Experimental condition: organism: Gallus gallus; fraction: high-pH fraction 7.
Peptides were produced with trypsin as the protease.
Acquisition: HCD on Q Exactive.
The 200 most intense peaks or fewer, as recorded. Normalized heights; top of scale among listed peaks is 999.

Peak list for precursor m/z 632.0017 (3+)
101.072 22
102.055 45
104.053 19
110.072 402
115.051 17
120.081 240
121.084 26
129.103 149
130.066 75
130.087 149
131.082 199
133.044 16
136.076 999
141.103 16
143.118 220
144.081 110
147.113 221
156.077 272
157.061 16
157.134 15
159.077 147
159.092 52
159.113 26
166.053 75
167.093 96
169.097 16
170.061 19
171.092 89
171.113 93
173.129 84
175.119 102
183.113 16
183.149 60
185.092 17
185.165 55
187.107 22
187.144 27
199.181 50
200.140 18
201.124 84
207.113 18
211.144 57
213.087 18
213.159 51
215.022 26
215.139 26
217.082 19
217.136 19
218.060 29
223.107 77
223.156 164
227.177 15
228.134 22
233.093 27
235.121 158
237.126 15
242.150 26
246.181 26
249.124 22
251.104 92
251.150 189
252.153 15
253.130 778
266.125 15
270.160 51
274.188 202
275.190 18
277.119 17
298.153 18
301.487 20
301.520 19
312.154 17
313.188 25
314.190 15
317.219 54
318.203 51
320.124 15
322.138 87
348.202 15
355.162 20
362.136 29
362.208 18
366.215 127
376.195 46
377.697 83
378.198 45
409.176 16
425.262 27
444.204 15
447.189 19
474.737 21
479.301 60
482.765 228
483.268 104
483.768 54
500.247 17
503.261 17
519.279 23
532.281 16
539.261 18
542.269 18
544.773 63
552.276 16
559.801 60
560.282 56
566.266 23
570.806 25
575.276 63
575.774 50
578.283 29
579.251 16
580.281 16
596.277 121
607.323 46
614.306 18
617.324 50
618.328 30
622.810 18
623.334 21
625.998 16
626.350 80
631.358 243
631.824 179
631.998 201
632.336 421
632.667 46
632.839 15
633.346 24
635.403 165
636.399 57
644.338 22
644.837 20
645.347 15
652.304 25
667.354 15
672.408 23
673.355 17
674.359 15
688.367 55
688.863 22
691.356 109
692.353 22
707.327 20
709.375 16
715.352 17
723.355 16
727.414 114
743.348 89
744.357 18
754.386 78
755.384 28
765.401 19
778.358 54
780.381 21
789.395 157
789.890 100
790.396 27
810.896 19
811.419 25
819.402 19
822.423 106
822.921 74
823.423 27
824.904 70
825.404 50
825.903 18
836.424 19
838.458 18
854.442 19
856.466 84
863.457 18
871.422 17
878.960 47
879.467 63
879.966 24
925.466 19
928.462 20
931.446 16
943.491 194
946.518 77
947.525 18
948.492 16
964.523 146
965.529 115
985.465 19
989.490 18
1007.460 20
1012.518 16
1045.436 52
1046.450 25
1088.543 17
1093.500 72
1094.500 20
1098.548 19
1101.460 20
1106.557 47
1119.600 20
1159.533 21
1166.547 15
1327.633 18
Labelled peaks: y1+ at 147.113; y2+ at 246.181; y3+ at 317.219; y3++ at 159.113; y5+ at 519.279; y9+ at 946.518; y10++ at 570.806; y11++ at 644.338; y13++ at 765.401; y14++ at 822.423; y15++ at 878.960; b2+ at 251.150; b5+ at 607.323; b6+ at 754.386; b6++ at 377.697; b7++ at 474.737; b9++ at 575.276; b11++ at 688.367; b13++ at 789.395; b14++ at 824.904; y1-H2O+ at 129.103; y1-NH3+ at 130.087; b7-NH3+ at 931.446; b9-H2O++ at 566.266; b10-H2O++ at 622.810; b12-NH3++ at 723.355; b13-H2O++ at 780.381; a2+ at 223.156; precursor-H2O+++ at 625.998; precursor+++ at 631.998; E immonium at 102.055; H immonium at 110.072; F immonium at 120.081; F immonium isotope at 121.084; b2+ isotope at 252.153; b6++ isotope at 378.198; b9++ isotope at 575.774; precursor+++ isotope at 632.336; precursor+++ 2nd isotope at 632.667; y11++ isotope at 644.837; b11++ isotope at 688.863; b6+ isotope at 755.384; y14++ isotope at 822.921; y14++ 2nd isotope at 823.423; b14++ isotope at 825.404; b14++ 2nd isotope at 825.903; y15++ isotope at 879.467; y15++ 2nd isotope at 879.966; y9+ isotope at 947.525
Peptide: HLNLEFH(cam)SNLISDAVK - probable
Formula: C84H132N24O26; Calculated monoisotopic mass: 1892.9745 Da; Precursor mass error: +4.6 ppm; Matched intensity: 29%; Bonds covered: 11 of 15; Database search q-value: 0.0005; Observed mass: 1892.983 Da; Order not fixed by the main ion series: L4-E5, S8-N9, S12-D13